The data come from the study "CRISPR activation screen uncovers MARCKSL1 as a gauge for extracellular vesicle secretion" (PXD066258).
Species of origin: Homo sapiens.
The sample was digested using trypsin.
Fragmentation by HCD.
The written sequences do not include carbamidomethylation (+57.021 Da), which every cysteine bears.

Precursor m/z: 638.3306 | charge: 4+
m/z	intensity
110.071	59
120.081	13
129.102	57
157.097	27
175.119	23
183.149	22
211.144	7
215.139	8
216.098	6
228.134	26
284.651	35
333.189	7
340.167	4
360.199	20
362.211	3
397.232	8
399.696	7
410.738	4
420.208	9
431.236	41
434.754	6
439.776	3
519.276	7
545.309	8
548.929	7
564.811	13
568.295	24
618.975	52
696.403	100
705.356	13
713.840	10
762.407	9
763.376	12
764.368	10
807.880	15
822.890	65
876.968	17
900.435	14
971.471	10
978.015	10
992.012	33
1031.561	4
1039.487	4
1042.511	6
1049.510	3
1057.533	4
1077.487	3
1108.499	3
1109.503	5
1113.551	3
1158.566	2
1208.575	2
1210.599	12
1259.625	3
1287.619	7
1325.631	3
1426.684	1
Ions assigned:
y1	175.119
y3	360.199
y4	431.236
y5	568.295
y5(2+)	284.651
y7(2+)	399.696
y14(2+)	822.890
y14(3+)	548.929
y16(3+)	618.975
b2	215.139
b6	696.403
b7(2+)	397.232
b15(2+)	876.968
b17(2+)	992.012
y6-H2O(2+)	340.167
y21-NH3(2+)	1210.599
int(PL-CO)	183.149
int(PL)	211.144
imm. H	110.071
imm. F	120.081
Suggested sequence: ITLRPDPLPERSTFETEHAGQR (confidence 0.90)
Theoretical neutral mass: 2549.2986 Da
Explained intensity: 63%
Bond coverage: 9 of 21
Protein match: YLP motif-containing protein 1 (YLPM1, P49750)
Species: Homo sapiens
Precursor neutral mass: 2549.293 Da
Order not shown by the fragments: I1-T2, L3-D6, P9-E15, T16-E17, G20-Q21